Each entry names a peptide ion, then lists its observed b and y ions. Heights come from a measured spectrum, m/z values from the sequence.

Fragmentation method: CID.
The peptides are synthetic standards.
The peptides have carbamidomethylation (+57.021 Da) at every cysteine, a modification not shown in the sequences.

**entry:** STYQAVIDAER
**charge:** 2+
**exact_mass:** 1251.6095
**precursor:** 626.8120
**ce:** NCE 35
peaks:
304.162; 7 [y(2)]
352.150; 3 [b(3)]
375.199; 16 [y(3)]
451.241; 4 [y(8)(2+)]
480.209; 16 [b(4)]
490.226; 72 [y(4)]
532.772; 97 [y(9)(2+)]
551.246; 27 [b(5)]
583.296; 4 [y(10)(2+)]
603.310; 100 [y(5)]
650.314; 34 [b(6)]
702.378; 74 [y(6)]
763.398; 31 [b(7)]
773.415; 77 [y(7)]
878.425; 8 [b(8)]
901.474; 31 [y(8)]
949.463; 7 [b(9)]
1064.537; 11 [y(9)]
1078.505; 6 [b(10)]

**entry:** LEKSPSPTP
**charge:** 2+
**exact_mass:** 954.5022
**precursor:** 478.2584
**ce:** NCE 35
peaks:
217.118; 2 [y(2)]
243.134; 40 [b(2)]
314.171; 16 [y(3)]
321.676; 1 [b(6)(2+)]
357.195; 4 [y(7)(2+)]
371.229; 11 [b(3)]
401.203; 29 [y(4)]
420.727; 56 [b(8)(2+)]
421.716; 44 [y(8)(2+)]
458.261; 17 [b(4)]
498.256; 6 [y(5)]
555.314; 2 [b(5)]
585.288; 10 [y(6)]
642.346; 16 [b(6)]
713.383; 100 [y(7)]
739.398; 4 [b(7)]
840.446; 84 [b(8)]
842.425; 7 [y(8)]

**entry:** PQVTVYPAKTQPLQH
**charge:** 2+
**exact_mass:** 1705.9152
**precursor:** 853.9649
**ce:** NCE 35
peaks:
284.135; 1 [y(2)]
325.187; 19 [b(3)]
397.219; 1 [y(3)]
426.235; 5 [b(4)]
494.272; 23 [y(4)]
525.303; 13 [b(5)]
591.817; 1 [y(10)(2+)]
622.331; 2 [y(5)]
688.366; 29 [b(6)]
691.875; 4 [y(12)(2+)]
723.378; 10 [y(6)]
741.409; 16 [y(13)(2+)]
776.430; 15 [b(14)(2+)]
785.419; 7 [b(7)]
805.438; 5 [y(14)(2+)]
922.510; 4 [y(8)]
984.551; 4 [b(9)]
1019.563; 100 [y(9)]
1085.599; 3 [b(10)]
1182.627; 60 [y(10)]
1213.658; 31 [b(11)]
1281.695; 10 [y(11)]
1382.743; 13 [y(12)]
1423.794; 8 [b(13)]
1481.811; 6 [y(13)]
1551.853; 17 [b(14)]

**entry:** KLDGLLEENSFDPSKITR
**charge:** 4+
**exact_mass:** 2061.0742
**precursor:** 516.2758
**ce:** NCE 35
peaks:
175.119; 4 [y(1)]
242.186; 3 [b(2)]
259.176; 4 [y(4)(2+)]
276.167; 1 [y(2)]
320.705; 10 [b(6)(2+)]
321.847; 1 [y(8)(3+)]
351.219; 28 [y(6)(2+)]
357.213; 3 [b(3)]
385.226; 27 [b(7)(2+)]
389.251; 16 [y(3)]
408.732; 10 [y(7)(2+)]
414.235; 4 [b(4)]
431.886; 24 [y(11)(3+)]
449.748; 26 [b(8)(2+)]
474.900; 26 [y(12)(3+)]
482.267; 53 [y(8)(2+)]
506.769; 20 [b(9)(2+)]
525.783; 50 [y(9)(2+)]
527.319; 52 [b(5)]
550.285; 24 [b(10)(2+)]
558.618; 3 [b(15)(3+)]
569.297; 5 [y(15)(3+)]
582.804; 100 [y(10)(2+)]
596.312; 2 [b(16)(3+)]
604.378; 6 [y(5)]
607.639; 3 [y(16)(3+)]
623.819; 5 [b(11)(2+)]
629.995; 7 [b(17)(3+)]
640.403; 41 [b(6)]
645.334; 8 [y(17)(3+)]
647.325; 62 [y(11)(2+)]
681.333; 7 [b(12)(2+)]
701.430; 4 [y(6)]
711.847; 27 [y(12)(2+)]
729.859; 2 [b(13)(2+)]
768.389; 2 [y(13)(2+)]
769.445; 24 [b(7)]
773.375; 1 [b(14)(2+)]
816.457; 1 [y(7)]
898.488; 6 [b(8)]

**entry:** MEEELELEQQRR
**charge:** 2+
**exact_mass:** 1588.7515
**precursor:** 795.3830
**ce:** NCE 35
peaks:
261.090; 8 [b(2)]
331.220; 2 [y(2)]
390.133; 11 [b(3)]
415.236; 18 [y(6)(2+)]
459.279; 1 [y(3)]
479.757; 5 [y(7)(2+)]
519.176; 12 [b(4)]
536.299; 47 [y(8)(2+)]
587.337; 34 [y(4)]
600.820; 57 [y(9)(2+)]
632.260; 6 [b(5)]
665.341; 100 [y(10)(2+)]
716.380; 6 [y(5)]
729.863; 6 [y(11)(2+)]
761.302; 10 [b(6)]
829.464; 19 [y(6)]
874.386; 4 [b(7)]
958.506; 3 [y(7)]
1003.429; 5 [b(8)]
1415.647; 27 [b(11)]

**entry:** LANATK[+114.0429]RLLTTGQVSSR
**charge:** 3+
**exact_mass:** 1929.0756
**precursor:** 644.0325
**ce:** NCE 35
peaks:
185.128; 1 [b(2)]
262.151; 3 [y(2)]
299.171; 5 [b(3)]
317.169; 1 [y(6)(2+)]
349.183; 9 [y(3)]
357.201; 1 [b(6)(2+)]
367.693; 1 [y(7)(2+)]
370.208; 5 [b(4)]
418.217; 4 [y(8)(2+)]
435.251; 4 [b(7)(2+)]
448.251; 15 [y(4)]
471.256; 5 [b(5)]
474.759; 3 [y(9)(2+)]
491.793; 17 [b(8)(2+)]
531.301; 3 [y(10)(2+)]
548.335; 89 [b(9)(2+)]
576.310; 30 [y(5)]
598.859; 26 [b(10)(2+)]
609.352; 18 [y(11)(2+)]
633.331; 40 [y(6)]
649.383; 2 [b(11)(2+)]
677.894; 8 [b(12)(2+)]
713.394; 4 [b(6)]
730.421; 16 [y(12)(2+)]
734.379; 34 [y(7)]
741.923; 10 [b(13)(2+)]
780.944; 21 [y(13)(2+)]
791.457; 11 [b(14)(2+)]
816.463; 15 [y(14)(2+)]
835.427; 100 [y(8)]
869.495; 2 [b(7)]
873.484; 61 [y(15)(2+)]
878.489; 3 [b(16)(2+)]
909.003; 7 [y(16)(2+)]
948.511; 10 [y(9)]
982.579; 2 [b(8)]
1061.595; 1 [y(10)]
1095.663; 4 [b(9)]

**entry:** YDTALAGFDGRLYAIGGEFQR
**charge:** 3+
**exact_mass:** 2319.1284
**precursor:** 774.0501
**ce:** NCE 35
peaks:
279.098; 2 [b(2)]
380.145; 2 [b(3)]
403.711; 3 [y(7)(2+)]
439.230; 1 [y(8)(2+)]
450.246; 5 [y(3)]
451.182; 2 [b(4)]
520.762; 2 [y(9)(2+)]
564.266; 6 [b(5)]
579.289; 4 [y(4)]
584.275; 3 [b(11)(2+)]
635.304; 10 [b(6)]
636.310; 30 [y(5)]
640.817; 9 [b(12)(2+)]
655.354; 2 [y(11)(2+)]
683.865; 12 [y(12)(2+)]
692.325; 4 [b(7)]
693.331; 63 [y(6)]
722.349; 16 [b(13)(2+)]
741.378; 10 [y(13)(2+)]
757.867; 38 [b(14)(2+)]
806.416; 21 [y(7)]
814.409; 41 [b(15)(2+)]
839.393; 2 [b(8)]
843.423; 100 [y(15)(2+)]
871.431; 3 [b(17)(2+)]
877.453; 19 [y(8)]
878.942; 65 [y(16)(2+)]
935.952; 29 [b(18)(2+)]
954.420; 2 [b(9)]
971.003; 8 [y(18)(2+)]
1009.486; 3 [b(19)(2+)]
1021.526; 16 [y(19)(2+)]
1040.516; 6 [y(9)]
1073.516; 10 [b(20)(2+)]
1079.040; 1 [y(20)(2+)]
1153.600; 1 [y(10)]
1167.543; 1 [b(11)]
1280.627; 3 [b(12)]
1443.690; 1 [b(13)]
1514.727; 2 [b(14)]

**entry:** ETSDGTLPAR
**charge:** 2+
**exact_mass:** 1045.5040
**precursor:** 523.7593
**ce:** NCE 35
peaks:
175.119; 3 [y(1)]
231.098; 2 [b(2)]
246.156; 2 [y(2)]
343.209; 100 [y(3)]
408.714; 2 [y(8)(2+)]
433.157; 2 [b(4)]
456.293; 37 [y(4)]
557.341; 7 [y(5)]
591.226; 2 [b(6)]
614.362; 13 [y(6)]
704.310; 5 [b(7)]
729.389; 4 [y(7)]
816.421; 11 [y(8)]
872.400; 1 [b(9)]

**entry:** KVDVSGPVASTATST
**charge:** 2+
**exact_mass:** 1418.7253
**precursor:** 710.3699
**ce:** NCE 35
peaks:
207.098; 3 [y(2)]
228.171; 2 [b(2)]
308.145; 10 [y(3)]
343.198; 16 [b(3)]
379.182; 8 [y(4)]
427.243; 2 [b(9)(2+)]
442.266; 35 [b(4)]
480.230; 8 [y(5)]
521.282; 3 [b(11)(2+)]
529.298; 29 [b(5)]
556.801; 10 [b(12)(2+)]
567.262; 36 [y(6)]
586.320; 24 [b(6)]
607.325; 40 [b(13)(2+)]
638.299; 68 [y(7)]
650.841; 83 [b(14)(2+)]
683.372; 33 [b(7)]
737.368; 3 [y(8)]
782.441; 100 [b(8)]
834.420; 24 [y(9)]
853.478; 90 [b(9)]
891.442; 36 [y(10)]
940.510; 32 [b(10)]
978.474; 52 [y(11)]
1041.557; 48 [b(11)]
1077.542; 10 [y(12)]
1112.595; 65 [b(12)]
1192.569; 10 [y(13)]
1213.642; 51 [b(13)]
1291.638; 2 [y(14)]
1300.674; 2 [b(14)]

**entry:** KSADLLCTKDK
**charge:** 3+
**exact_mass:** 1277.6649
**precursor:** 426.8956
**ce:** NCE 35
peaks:
147.113; 5 [y(1)]
201.603; 2 [b(4)(2+)]
246.145; 2 [y(4)(2+)]
262.140; 3 [y(2)]
314.687; 2 [b(6)(2+)]
326.160; 9 [y(5)(2+)]
382.702; 5 [y(6)(2+)]
390.235; 8 [y(3)]
402.198; 10 [b(4)]
439.244; 23 [y(7)(2+)]
491.282; 15 [y(4)]
496.758; 7 [y(8)(2+)]
515.282; 17 [b(5)]
532.276; 14 [y(9)(2+)]
566.787; 30 [b(10)(2+)]
575.792; 100 [y(10)(2+)]
628.366; 7 [b(6)]
651.313; 30 [y(5)]
764.397; 3 [y(6)]

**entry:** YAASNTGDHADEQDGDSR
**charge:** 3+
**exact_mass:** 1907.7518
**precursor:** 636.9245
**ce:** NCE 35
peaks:
235.108; 12 [b(2)]
262.151; 9 [y(2)]
306.145; 3 [b(3)]
434.199; 3 [y(4)]
507.220; 1 [b(5)]
549.226; 3 [y(5)]
552.223; 1 [b(11)(2+)]
565.229; 2 [y(10)(2+)]
616.744; 2 [b(12)(2+)]
622.742; 3 [y(11)(2+)]
651.253; 4 [y(12)(2+)]
677.285; 3 [y(6)]
680.774; 2 [b(13)(2+)]
701.777; 7 [y(13)(2+)]
738.287; 3 [b(14)(2+)]
758.798; 11 [y(14)(2+)]
802.314; 26 [y(15)(2+)]
806.328; 2 [y(7)]
824.311; 11 [b(16)(2+)]
837.833; 100 [y(16)(2+)]
873.352; 14 [y(17)(2+)]

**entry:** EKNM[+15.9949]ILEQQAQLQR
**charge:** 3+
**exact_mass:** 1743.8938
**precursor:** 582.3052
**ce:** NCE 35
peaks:
175.119; 10 [y(1)]
186.598; 2 [b(3)(2+)]
208.634; 1 [y(3)(2+)]
258.145; 11 [b(2)]
260.115; 1 [b(4)(2+)]
272.664; 3 [y(4)(2+)]
303.178; 38 [y(2)]
308.182; 6 [y(5)(2+)]
372.188; 13 [b(3)]
373.199; 4 [b(6)(2+)]
416.262; 58 [y(3)]
436.241; 23 [y(7)(2+)]
437.721; 19 [b(7)(2+)]
500.762; 38 [y(8)(2+)]
501.750; 34 [b(8)(2+)]
519.223; 7 [b(4)]
544.320; 100 [y(4)]
557.304; 48 [y(9)(2+)]
565.779; 54 [b(9)(2+)]
601.298; 29 [b(10)(2+)]
613.846; 39 [y(10)(2+)]
615.357; 100 [y(5)]
632.307; 8 [b(5)]
665.327; 41 [b(11)(2+)]
687.364; 10 [y(11)(2+)]
721.869; 22 [b(12)(2+)]
743.416; 49 [y(6)]
744.385; 17 [y(12)(2+)]
745.391; 19 [b(6)]
785.898; 25 [b(13)(2+)]
808.433; 4 [y(13)(2+)]
871.474; 14 [y(7)]
874.434; 16 [b(7)]
1000.517; 7 [y(8)]
1002.492; 5 [b(8)]
1113.601; 2 [y(9)]
1130.551; 2 [b(9)]
1201.588; 2 [b(10)]